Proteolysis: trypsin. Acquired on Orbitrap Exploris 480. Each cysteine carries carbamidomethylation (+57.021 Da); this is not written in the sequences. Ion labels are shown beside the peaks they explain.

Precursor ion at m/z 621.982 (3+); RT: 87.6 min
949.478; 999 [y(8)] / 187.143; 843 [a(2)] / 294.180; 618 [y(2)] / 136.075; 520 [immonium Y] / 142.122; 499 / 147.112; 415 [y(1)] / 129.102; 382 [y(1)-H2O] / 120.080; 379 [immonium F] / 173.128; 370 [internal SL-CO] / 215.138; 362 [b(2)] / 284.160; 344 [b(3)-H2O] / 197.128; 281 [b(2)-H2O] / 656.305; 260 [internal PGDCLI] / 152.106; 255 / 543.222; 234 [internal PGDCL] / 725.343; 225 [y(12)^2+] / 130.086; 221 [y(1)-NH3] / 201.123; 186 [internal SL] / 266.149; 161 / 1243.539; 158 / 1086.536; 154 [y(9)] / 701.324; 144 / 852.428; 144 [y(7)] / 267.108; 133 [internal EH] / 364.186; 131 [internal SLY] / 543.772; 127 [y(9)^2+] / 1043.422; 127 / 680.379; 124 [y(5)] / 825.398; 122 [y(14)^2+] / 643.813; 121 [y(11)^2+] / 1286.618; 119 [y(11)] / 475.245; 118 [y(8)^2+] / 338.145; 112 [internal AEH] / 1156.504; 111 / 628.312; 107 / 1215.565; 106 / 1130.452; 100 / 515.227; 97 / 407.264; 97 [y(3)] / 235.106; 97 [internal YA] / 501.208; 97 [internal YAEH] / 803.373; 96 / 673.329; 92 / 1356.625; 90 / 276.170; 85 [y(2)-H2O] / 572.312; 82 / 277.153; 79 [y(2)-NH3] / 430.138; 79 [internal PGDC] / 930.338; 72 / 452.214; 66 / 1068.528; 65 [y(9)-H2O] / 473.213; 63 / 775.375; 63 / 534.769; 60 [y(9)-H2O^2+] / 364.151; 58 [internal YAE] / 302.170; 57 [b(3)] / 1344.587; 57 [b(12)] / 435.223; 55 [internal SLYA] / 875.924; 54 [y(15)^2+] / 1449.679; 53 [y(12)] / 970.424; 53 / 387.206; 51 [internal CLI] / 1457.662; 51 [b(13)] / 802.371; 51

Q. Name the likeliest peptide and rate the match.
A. LTSLYAEHPGDCLIFK - near certain, 99%

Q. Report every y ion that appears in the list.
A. y1, y2, y3, y5, y7, y8, y9, y11, y12, y14 and y15.